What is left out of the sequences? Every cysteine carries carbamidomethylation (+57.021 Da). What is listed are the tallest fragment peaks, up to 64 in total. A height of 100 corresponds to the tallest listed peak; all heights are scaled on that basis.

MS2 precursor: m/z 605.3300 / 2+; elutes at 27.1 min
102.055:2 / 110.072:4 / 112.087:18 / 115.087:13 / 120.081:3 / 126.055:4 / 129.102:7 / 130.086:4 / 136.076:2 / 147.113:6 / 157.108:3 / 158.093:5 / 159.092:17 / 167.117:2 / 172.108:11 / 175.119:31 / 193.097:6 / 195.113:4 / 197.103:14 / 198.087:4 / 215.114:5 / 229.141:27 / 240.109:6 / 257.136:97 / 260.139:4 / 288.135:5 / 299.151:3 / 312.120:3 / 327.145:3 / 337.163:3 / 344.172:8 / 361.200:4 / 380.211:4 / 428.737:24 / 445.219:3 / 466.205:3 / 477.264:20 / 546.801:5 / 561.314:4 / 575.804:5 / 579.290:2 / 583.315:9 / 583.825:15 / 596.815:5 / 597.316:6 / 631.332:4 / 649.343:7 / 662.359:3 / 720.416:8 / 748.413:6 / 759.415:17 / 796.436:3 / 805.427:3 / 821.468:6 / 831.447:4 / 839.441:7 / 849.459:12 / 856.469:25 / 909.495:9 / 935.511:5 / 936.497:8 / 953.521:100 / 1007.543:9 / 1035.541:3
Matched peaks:
- 175.12: y1 +R
- 361.20: y2 +W
- 561.31: y4 +VT
- 662.36: y5 +T
- 759.42: y6 +P
- 380.21: y6^2
- 856.47: y7 +P
- 428.74: y7^2
- 953.52: y8 +P
- 477.26: y8^2
- 257.14: b2 +(+43.01)-GR
- 649.34: b6
- 748.41: b7 +V
- 849.46: b8 +T
- 1035.54: b9 +W
- 157.11: y1-H2O
- 158.09: y1-NH3
- 344.17: y2-NH3
- 445.22: y3-NH3
- 839.44: y7-NH3
- 935.51: y8-H2O
- 936.50: y8-NH3
- 546.80: y9-NH3^2
- 240.11: b2-NH3
- 337.16: b3-NH3
- 631.33: b6-H2O
- 831.45: b8-H2O
- 229.14: a2
- 720.42: a7
- 821.47: a8
- 1007.54: a9
- 596.82: prec-NH3^2
- 167.12: int PP-CO
- 195.11: int PP
- 260.14: int TW-CO
- 288.14: int TW
- 112.09: imm. R-NH3
- 159.09: imm. W
- 597.32: prec-NH3^2 13C
Suggested sequence: (+43.01)-GRPPPTVTWR
Match probability: 0.99
Formula: C54H84N18O14
Monoisotopic mass: 1208.6414 Da
Precursor mass error: +3.3 ppm
Share of listed intensity explained: 79%
Measured neutral mass: 1208.645 Da

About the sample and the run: Sample species: Homo sapiens. Recorded for this sample: clinical group: histologically normal; time: adult; material: esophagus; extract: basic reversed-phase peptide fractionation; method: basic reversed-phase fractionation, LTQ Orbitrap Velos; fraction: 06. The fragments were produced by HCD.